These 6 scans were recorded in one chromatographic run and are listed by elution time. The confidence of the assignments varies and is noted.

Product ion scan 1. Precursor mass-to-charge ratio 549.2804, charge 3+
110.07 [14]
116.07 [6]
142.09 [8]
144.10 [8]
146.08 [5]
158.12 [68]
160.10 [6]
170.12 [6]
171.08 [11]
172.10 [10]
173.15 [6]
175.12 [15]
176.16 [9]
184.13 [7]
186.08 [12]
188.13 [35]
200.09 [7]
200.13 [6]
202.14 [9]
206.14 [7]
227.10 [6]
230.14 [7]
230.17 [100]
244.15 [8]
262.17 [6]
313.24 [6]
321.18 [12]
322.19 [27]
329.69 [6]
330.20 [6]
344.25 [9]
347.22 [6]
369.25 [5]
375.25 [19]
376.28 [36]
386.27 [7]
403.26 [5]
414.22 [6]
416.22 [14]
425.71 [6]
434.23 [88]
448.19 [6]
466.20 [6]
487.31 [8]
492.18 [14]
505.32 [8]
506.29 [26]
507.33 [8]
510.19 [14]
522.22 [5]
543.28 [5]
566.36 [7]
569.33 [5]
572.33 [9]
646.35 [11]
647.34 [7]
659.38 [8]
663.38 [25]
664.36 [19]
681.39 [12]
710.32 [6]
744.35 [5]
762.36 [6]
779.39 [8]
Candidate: [+229.1629]-RYDDPEVQK[+229.1629] with a calcium ion in place of two protons (+37.947 Da); the site is not settled, probability 0.90
Peak labels: 230.17 (cleaved tag); 244.15 (y(2)-NH3^2+); 376.28 (y(1)); 386.27 (b(1)); 425.71 (y(5)-NH3^2+); 434.23 (y(5)^2+); 487.31 (y(2)-NH3); 492.18 (int PE[+37.9469]VQ); 522.22 (b(6)^2+); 543.28 (p-H2O^3+); 646.35 (b(3)-H2O); 647.34 (b(3)-NH3); 664.36 (b(3)); 762.36 (b(4)-NH3); 779.39 (b(4))

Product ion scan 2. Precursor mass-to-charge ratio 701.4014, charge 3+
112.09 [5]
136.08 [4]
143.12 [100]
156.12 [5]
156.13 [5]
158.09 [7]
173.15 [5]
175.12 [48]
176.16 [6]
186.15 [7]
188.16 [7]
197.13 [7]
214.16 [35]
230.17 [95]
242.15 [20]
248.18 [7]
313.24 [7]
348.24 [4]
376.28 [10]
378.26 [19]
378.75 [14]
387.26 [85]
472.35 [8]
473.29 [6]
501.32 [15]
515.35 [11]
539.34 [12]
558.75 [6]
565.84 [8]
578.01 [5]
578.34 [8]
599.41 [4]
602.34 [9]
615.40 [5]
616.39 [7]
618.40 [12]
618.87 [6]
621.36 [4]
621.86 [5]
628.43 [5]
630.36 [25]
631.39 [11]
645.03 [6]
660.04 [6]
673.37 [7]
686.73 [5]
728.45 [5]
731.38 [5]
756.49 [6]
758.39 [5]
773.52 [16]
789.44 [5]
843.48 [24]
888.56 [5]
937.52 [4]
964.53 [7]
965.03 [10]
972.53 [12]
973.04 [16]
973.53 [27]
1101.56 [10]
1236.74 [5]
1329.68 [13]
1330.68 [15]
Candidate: [+229.1629]-ALE[+14.0157]EANTELENK[+229.1629]IR, probability 0.20 or [+229.1629]-ALEE[+14.0157]ANTELENK[+229.1629]IR, probability 0.15 or anything else, probability 0.65
Peak labels under the best match: 112.09 (imm R-NH3); 158.09 (y(1)-NH3); 175.12 (y(1)); 230.17 (cleaved tag); 501.32 (y(6)^2+); 539.34 (b(3)-H2O); 565.84 (y(7)^2+); 628.43 (y(3)-NH3); 972.53 (b(7)); 1101.56 (b(8))

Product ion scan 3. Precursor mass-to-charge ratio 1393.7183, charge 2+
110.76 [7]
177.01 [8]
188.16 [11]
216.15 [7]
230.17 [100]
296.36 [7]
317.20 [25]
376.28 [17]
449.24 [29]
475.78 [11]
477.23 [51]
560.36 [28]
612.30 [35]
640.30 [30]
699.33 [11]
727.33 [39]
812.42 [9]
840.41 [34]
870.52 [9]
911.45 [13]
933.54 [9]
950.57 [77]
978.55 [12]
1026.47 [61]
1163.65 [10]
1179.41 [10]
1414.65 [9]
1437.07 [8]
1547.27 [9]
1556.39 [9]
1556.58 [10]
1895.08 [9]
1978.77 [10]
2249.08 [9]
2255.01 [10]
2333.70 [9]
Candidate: [+229.1629]-SC[+57.0215]YSLADQLELNPDFSRPSK[+229.1629] at M+1, probability 0.99
Peak labels: 230.17 (cleaved tag); 317.20 (b(1)); 376.28 (y(1)); 449.24 (a(2)); 477.23 (b(2)); 560.36 (y(3)); 612.30 (a(3)); 640.30 (b(3)); 699.33 (a(4)); 727.33 (b(4)); 812.42 (a(5)); 840.41 (b(5)); 911.45 (b(6)); 933.54 (y(6)-NH3); 950.57 (y(6)); 1026.47 (b(7))

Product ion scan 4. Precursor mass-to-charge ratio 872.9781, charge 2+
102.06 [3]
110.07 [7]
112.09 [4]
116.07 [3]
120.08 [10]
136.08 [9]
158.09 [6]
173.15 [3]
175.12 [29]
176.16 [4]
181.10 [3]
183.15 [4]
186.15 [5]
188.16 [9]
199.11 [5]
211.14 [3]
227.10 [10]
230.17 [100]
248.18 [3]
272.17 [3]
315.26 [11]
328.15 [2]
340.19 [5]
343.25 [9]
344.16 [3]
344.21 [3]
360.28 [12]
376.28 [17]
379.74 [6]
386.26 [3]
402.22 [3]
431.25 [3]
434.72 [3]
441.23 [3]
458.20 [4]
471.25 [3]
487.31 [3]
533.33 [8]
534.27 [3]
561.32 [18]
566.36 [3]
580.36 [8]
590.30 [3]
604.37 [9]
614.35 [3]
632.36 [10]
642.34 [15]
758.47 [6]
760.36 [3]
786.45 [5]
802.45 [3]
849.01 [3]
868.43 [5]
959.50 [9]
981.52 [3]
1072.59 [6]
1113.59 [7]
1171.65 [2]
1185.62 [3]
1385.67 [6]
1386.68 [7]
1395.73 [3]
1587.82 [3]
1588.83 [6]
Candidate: [+229.1629]-LW[+31.9898]APTELVVNGER, probability 0.90
Mass error: +3.3 ppm
Peak labels: 102.06 (imm E); 112.09 (imm R-NH3); 158.09 (y(1)-NH3); 175.12 (y(1)); 230.17 (cleaved tag); 315.26 (a(1)); 328.15 (int PTE); 343.25 (b(1)); 344.16 (y(3)-NH3); 441.23 (int PTEL); 458.20 (y(4)-NH3); 533.33 (a(2)); 561.32 (b(2)); 604.37 (a(3)); 614.35 (b(3)-H2O); 632.36 (b(3)); 786.45 (y(7)); 959.50 (b(6)); 1072.59 (b(7)); 1113.59 (y(10)); 1171.65 (b(8)); 1385.67 (y(12)-NH3); 1386.68 (y(12)-NH3 isotope)

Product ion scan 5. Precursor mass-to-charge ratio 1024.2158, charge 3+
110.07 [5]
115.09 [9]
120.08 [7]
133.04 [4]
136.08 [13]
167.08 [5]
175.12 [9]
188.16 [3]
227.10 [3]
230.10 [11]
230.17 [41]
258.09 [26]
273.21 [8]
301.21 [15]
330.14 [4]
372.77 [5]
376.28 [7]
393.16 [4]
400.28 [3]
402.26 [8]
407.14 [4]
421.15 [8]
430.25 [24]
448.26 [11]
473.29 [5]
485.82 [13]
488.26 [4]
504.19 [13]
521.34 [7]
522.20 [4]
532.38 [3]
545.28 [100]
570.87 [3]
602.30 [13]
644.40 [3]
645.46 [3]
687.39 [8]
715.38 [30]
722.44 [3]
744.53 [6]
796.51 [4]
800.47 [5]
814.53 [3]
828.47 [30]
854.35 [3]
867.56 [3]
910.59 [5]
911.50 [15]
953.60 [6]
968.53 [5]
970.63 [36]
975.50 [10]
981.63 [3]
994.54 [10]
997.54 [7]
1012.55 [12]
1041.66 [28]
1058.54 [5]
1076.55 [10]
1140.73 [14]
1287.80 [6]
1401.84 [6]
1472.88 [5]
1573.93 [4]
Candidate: [+229.1629]-AEN[+0.9840]GLLM[+15.9949]TPC[+57.0215]YTANFVAPEVLK[+229.1629]R at M+1, probability 0.90
Peak labels: 120.08 (imm F); 133.04 (imm C(cam)); 136.08 (imm Y); 175.12 (y(1)); 227.10 (int PE); 230.10 (int PC[+57.0215]-CO); 230.17 (cleaved tag); 258.09 (int PC[+57.0215]); 273.21 (a(1)); 301.21 (b(1)); 372.77 (y(4)^2+); 402.26 (a(2)); 421.15 (int PC[+57.0215]Y); 430.25 (b(2)); 485.82 (y(6)^2+); 521.34 (y(7)^2+); 522.20 (int TPC[+57.0215]Y); 532.38 (y(2)); 545.28 (b(3)); 570.87 (y(8)^2+); 602.30 (b(4)); 644.40 (y(9)^2+); 645.46 (y(3)); 687.39 (a(5)); 715.38 (b(5)); 744.53 (y(4)); 796.51 (int PEVLK[+229.1629]); 800.47 (a(6)); 828.47 (b(6)); 911.50 (b(7)-CH4SO); 953.60 (y(6)-NH3); 970.63 (y(6)); 975.50 (b(7)); 997.54 (y(15)^2+); 1012.55 (b(8)-CH4SO); 1041.66 (y(7)); 1058.54 (b(8)-H2O); 1076.55 (b(8)); 1140.73 (y(8)); 1287.80 (y(9)); 1401.84 (y(10)); 1472.88 (y(11)); 1573.93 (y(12))

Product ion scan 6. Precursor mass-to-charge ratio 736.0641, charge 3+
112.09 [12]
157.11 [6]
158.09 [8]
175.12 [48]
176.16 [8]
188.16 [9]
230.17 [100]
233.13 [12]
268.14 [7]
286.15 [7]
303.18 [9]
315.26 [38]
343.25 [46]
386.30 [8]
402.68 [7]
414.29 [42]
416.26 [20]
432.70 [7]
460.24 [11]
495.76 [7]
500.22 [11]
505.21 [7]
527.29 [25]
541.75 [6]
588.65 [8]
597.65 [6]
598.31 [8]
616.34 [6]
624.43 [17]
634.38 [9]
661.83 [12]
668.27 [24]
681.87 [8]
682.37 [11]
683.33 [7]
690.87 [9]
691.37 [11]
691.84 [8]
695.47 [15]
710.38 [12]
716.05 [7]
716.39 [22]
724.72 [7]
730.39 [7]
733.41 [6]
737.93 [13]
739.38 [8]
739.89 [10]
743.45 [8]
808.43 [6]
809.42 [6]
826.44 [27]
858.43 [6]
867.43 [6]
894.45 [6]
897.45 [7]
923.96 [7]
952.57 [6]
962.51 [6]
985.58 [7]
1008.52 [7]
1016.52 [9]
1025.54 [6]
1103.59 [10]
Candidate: unassigned

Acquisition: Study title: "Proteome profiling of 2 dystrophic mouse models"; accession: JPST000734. Sample source (organism): Mus musculus. Conditions of this sample: strain: C57BL/6 background; material: tibialis anterior muscle; health: mixed: healthy and Duchenne muscular dystrophy models; time: 16 weeks of age; multiplexed genotypes: wild type, mdx, mdx52 (3 mice each); fraction: IEF fraction 50. Peptides were generated by digestion with trypsin. Instrument = Q Exactive; fragmentation = HCD.